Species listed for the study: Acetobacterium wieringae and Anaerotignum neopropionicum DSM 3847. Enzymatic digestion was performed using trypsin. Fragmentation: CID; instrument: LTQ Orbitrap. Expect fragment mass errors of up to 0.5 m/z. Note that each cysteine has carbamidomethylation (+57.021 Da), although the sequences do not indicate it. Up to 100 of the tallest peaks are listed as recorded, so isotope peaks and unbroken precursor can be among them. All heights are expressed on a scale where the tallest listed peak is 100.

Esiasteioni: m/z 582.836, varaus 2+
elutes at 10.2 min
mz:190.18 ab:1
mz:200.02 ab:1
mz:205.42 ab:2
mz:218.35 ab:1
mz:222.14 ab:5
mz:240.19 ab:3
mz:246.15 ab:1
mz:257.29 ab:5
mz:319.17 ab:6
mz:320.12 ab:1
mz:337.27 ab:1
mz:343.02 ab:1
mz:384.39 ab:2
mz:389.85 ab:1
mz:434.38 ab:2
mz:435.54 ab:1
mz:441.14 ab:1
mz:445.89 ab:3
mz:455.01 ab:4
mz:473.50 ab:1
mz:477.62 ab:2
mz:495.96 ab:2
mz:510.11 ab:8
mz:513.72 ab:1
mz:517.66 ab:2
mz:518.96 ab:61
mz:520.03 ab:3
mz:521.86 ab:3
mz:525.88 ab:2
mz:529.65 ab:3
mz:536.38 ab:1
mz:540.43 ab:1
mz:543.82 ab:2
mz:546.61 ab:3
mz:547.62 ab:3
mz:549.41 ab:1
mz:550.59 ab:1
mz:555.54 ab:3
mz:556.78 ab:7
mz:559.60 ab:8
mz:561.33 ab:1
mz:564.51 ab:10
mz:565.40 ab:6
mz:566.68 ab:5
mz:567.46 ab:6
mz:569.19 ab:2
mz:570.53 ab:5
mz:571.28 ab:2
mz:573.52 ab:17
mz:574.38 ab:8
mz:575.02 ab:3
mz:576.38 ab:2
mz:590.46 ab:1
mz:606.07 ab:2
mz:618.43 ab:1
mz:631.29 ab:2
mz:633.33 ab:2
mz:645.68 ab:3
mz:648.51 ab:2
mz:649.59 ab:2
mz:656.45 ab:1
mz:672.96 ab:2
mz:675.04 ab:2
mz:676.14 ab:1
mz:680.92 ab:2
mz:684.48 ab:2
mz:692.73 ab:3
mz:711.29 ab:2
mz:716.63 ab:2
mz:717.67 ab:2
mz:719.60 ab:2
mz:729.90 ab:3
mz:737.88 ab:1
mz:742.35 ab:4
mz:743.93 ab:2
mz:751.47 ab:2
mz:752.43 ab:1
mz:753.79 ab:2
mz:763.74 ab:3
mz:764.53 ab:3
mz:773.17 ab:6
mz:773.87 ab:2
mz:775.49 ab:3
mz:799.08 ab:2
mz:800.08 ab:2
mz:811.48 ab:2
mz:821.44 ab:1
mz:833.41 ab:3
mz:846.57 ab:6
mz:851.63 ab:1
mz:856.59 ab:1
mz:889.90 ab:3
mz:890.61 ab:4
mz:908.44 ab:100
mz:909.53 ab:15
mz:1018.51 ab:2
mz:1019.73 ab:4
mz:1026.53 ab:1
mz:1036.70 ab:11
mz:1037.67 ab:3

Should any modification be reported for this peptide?
No, there is none to report.

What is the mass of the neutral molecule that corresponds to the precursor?
1163.657 Da, found by subtracting 1.00728 from the m/z and multiplying the difference by 2.

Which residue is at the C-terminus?
K, lysine.

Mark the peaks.
319.17  y3 +TAK
908.44  y8
1036.70  y9 +K
518.96  y9^2+
257.29  b2 +KK
846.57  b7
890.61  y8-H2O
240.19  b2-NH3
510.11  b9^2+ or y9-H2O^2+
573.52  precursor-H2O^2+
909.53  y8 M+1
1037.67  y9 M+1

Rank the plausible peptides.
- KKPYTIDTAK, 0.99

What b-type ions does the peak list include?
b2 and b7.

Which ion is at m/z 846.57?
For m/z 846.57, the assignment is b7: the first 7 residues (KKPYTID), charge 1+.

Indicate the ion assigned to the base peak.
The ion at m/z 908.44 is y8, corresponding to the last 8 residues (PYTIDTAK), charge 1+.

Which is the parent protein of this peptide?
NADH-quinone oxidoreductase subunit NuoF (hndC_1, A0A1F2PMM4, Acetobacterium wieringae), residues 571 to 580 (shared; other genes: 1).